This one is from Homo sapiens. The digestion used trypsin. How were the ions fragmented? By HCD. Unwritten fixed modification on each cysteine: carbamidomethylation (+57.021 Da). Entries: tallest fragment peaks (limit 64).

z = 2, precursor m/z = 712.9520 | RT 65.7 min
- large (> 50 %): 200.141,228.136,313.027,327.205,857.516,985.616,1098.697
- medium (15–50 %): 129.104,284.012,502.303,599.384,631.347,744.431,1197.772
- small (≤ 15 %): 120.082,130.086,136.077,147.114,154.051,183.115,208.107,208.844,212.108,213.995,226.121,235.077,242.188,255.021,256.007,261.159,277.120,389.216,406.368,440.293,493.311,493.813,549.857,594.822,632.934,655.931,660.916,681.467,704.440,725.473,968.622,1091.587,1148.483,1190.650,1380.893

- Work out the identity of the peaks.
  y1-H2O (129.104), y1-NH3 (130.086), y1 (147.114), a2 (200.141), b2 (228.136), int(LK) (242.188), y2 (261.159), b3 (327.205), y4 (389.216), b4 (440.293), y9++ (493.311), y9++ iso1 (493.813), y5 (502.303), y10++ (549.857), y11++ (599.384), y6 (631.347), y12++ (655.931), b6 (681.467), p-NH3++ (704.440), y7 (744.431), y8 (857.516), y9 (985.616), y10 (1098.697), y11 (1197.772)

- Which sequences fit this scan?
  NIVLKLLELGANK - 99%

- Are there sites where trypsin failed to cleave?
  1: after K5.